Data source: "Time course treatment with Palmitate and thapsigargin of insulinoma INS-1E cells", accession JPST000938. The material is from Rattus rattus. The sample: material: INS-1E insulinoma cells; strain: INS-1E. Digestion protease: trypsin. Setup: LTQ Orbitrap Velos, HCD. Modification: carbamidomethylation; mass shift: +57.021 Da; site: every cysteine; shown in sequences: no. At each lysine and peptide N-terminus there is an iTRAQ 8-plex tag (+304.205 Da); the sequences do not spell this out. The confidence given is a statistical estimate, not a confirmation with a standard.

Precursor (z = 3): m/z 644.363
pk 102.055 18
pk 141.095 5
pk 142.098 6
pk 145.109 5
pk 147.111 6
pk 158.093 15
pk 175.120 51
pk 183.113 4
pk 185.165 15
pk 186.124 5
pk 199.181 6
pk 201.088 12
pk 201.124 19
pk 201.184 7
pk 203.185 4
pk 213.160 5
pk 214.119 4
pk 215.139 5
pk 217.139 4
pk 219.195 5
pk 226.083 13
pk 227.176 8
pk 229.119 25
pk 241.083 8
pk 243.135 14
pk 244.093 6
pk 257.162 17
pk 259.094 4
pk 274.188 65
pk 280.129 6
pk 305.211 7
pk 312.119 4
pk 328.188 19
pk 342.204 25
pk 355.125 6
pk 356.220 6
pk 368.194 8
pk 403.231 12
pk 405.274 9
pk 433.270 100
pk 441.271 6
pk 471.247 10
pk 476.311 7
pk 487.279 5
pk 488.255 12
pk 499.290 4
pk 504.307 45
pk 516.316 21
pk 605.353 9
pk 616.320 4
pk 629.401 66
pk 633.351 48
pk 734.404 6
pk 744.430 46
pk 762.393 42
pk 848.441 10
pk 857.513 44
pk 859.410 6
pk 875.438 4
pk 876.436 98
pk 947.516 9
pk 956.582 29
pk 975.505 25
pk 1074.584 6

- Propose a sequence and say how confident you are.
  QAEENVVIDILEVR, 99%

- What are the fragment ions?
  433.270 (b1), 876.436 (b5), 629.401 (y5), 274.188 (y2), 175.120 (y1), 633.351 (b3), 744.430 (y6), 504.307 (b2), 857.513 (y7), 762.393 (b4), 956.582 (y8), 342.204 (internal IDI), 975.505 (b6), 229.119 (internal ID), 516.316 (y4), 328.188 (internal VID), 201.124 (internal ID-CO), 102.055 (E immonium), 257.162 (y2-NH3), 185.165 (internal VI-CO), 158.093 (y1-NH3), 243.135 (internal LE), 226.083 (internal EN-H2O), 403.231 (y3), 201.088 (internal AE), 471.247 (internal DILE), 848.441 (a5), 605.353 (a3), 947.516 (a6), 405.274 (a1), 241.083 (internal EE-H2O), 227.176 (internal IL), 476.311 (a2), 305.211 (intact tag), 199.181 (internal IL-CO), 356.220 (internal ILE), 734.404 (a4), 859.410 (b5-NH3), 441.271 (internal VIDI), 244.093 (internal EN), 1074.584 (b7), 215.139 (internal LE-CO), 487.279 (b2-NH3), 186.124 (internal NV-CO), 213.160 (internal VI), 499.290 (y4-NH3), 259.094 (internal EE), 616.320 (b3-NH3), 214.119 (internal NV)

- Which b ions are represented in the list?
  b1, b2, b3, b4, b5, b6 and b7.

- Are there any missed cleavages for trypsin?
  It has none.